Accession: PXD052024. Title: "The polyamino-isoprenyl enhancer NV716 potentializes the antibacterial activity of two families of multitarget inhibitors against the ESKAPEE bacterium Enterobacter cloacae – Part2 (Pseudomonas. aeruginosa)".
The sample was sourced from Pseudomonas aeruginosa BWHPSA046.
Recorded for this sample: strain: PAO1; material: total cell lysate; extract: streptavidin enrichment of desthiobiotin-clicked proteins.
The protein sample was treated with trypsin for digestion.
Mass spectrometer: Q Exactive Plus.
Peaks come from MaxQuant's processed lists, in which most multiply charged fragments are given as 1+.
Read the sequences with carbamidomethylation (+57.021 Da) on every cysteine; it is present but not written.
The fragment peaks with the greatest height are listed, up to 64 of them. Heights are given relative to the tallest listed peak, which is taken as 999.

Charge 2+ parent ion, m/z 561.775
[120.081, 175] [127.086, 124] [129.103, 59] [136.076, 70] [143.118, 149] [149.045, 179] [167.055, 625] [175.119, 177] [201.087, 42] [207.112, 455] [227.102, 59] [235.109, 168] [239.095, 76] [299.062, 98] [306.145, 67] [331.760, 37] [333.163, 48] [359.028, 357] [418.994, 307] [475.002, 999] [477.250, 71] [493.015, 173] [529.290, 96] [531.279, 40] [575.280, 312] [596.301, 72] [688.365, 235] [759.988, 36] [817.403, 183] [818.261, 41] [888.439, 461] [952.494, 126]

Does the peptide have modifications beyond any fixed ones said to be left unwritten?
Nope.

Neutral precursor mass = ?
1121.535 Da = 2 × (m/z − 1.00728).

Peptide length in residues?
10 residues in total.

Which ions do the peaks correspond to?
* 175.119 = y1 +R
* 575.280 = y5
* 688.365 = y6 +L
* 817.403 = y7 +E
* 888.439 = y8 +A
* 235.109 = b2 +SF
* 306.145 = b3 +A
* 207.112 = a2
* 120.081 = immonium F

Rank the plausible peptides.
SFAELGDEVR
Chance of being right: 0.99